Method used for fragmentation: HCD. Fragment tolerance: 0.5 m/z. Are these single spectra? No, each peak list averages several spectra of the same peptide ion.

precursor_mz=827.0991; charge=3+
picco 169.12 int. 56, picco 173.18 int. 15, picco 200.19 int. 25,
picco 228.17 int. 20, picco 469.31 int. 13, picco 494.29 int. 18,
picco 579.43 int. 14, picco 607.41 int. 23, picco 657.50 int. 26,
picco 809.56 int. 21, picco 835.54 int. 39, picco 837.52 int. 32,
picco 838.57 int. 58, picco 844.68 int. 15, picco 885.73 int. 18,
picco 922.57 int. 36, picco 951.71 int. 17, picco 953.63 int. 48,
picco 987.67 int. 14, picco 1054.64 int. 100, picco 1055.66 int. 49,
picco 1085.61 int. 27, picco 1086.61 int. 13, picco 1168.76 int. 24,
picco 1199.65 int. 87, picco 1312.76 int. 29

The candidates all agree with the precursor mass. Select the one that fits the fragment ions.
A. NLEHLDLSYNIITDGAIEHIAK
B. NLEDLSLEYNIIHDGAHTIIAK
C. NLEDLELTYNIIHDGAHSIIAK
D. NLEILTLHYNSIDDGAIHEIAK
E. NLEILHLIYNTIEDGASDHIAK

NLEHLDLSYNIITDGAIEHIAK, choice A.

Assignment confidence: 99%
Identified fragments: 1054.64 [y10], 1199.65 [b10], 838.57 [y8], 1055.66 [y10 13C], 953.63 [y9], 835.54 [b7], 922.57 [b8], 1312.76 [b11], 1085.61 [b9], 200.19 [a2 or y2-18], 607.41 [b5], 228.17 [b2], 494.29 [b4], 885.73 [b16^2+], 579.43 [y5-18 or a5], 1086.61 [b9 13C]